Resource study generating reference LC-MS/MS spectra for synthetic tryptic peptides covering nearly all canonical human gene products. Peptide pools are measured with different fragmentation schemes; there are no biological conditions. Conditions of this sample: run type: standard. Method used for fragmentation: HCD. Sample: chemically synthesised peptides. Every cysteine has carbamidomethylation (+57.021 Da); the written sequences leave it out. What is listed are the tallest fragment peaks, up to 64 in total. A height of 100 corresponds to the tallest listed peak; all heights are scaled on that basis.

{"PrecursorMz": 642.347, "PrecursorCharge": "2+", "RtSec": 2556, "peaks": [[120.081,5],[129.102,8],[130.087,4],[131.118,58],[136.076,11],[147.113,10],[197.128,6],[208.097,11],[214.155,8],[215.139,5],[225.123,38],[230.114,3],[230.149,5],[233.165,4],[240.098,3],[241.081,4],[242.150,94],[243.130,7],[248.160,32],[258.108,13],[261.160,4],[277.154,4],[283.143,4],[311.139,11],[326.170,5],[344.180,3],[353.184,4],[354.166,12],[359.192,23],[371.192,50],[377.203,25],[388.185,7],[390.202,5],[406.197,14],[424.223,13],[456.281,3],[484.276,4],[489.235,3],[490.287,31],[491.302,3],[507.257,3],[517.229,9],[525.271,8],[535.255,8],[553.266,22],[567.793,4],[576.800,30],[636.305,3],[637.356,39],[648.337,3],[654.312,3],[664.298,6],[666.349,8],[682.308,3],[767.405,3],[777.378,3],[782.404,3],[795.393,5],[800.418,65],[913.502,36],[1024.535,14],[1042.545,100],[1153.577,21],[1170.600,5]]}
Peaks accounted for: y1 +K at 147.113 | y2 +T at 248.160 | y3 +E at 377.203 | y4 +I at 490.287 | y5 +F at 637.356 | y6 +Y at 800.418 | y7 +I at 913.502 | y8 +E at 1042.545 | y9 +Q at 1170.600 | b2 +LQ at 242.150 | b3 +E at 371.192 | b4 +I at 484.276 | y1-H2O at 129.102 | y1-NH3 at 130.087 | y2-H2O at 230.149 | y3-H2O at 359.192 | y6-H2O at 782.404 | y8-H2O at 1024.535 | y9-NH3 at 1153.577 | y9-H2O^2 at 576.800 | b2-NH3 at 225.123 | b3-H2O at 353.184 | b3-NH3 at 354.166 | b6-NH3 at 777.378 | a2 at 214.155 | a4 at 456.281 | int. QE-CO at 230.114 | int. FI-CO at 233.165 | int. QE-H2O at 240.098 | int. QE at 258.108 | int. FI at 261.160 | int. IY at 277.154 | int. YF-CO at 283.143 | int. YF at 311.139 | int. IET-H2O at 326.170 | int. IET at 344.180 | int. EIY-H2O at 388.185 | int. FIE at 390.202 | int. EIY at 406.197 | int. IYF at 424.223 | int. EIYF at 553.266 | Imm-F at 120.081 | Imm-Y at 136.076
Possible identities:
- LQEIYFIETK | high, 99%
Modified residues: none | Theoretical neutral mass: 1282.6809 Da | Explained intensity: 83% | Bonds covered: 9 of 9 | Neutral mass: 1282.679 Da | Order not fixed by the main ion series: none